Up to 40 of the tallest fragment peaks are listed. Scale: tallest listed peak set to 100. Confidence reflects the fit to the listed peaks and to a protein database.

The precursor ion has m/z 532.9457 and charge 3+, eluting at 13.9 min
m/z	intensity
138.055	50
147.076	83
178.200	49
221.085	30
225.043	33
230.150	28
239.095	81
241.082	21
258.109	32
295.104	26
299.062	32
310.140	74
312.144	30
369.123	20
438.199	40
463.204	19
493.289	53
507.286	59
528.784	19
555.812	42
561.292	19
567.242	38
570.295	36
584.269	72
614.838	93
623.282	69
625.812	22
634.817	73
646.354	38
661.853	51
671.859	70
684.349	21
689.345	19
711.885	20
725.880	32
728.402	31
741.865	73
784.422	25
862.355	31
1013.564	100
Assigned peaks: 147.08: y1 +Q | 584.27: y5 | 684.35: y12++ | 230.15: b2 +TK | 1013.56: b9 | 507.29: b9++ | 555.81: b10++ +P | 661.85: b12++ +PD | 725.88: b13++ +Q | 258.11: y2-NH3 | 567.24: y5-NH3 | 310.14: internal PPD | 438.20: internal PPDQ
Ranking:
1) TKIQDKEGIPPDQQ: fairly high
PTMs: none; Formula: C68H113N19O25; Monoisotopic mass: 1595.8155 Da; Error: -0.1 ppm; Bond coverage: 5 of 13; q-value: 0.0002; Neutral mass: 1595.815 Da; Residues the ladder does not order: T1-K2, I3-I9, P11-D12

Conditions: Organism: Physcomitrium patens. Peptidomic mass spectrometry of the moss Physcomitrella patens was used to validate translation of small open reading frames predicted in long non-coding RNAs. Endogenous peptide extraction as described previously; LC-MS/MS on a Q Exactive HF. Experimental condition: material: gametophore; extract: endogenous peptides. No protease step here; the peptides were measured undigested. The spectra come from Q Exactive HF, and fragmentation was by HCD.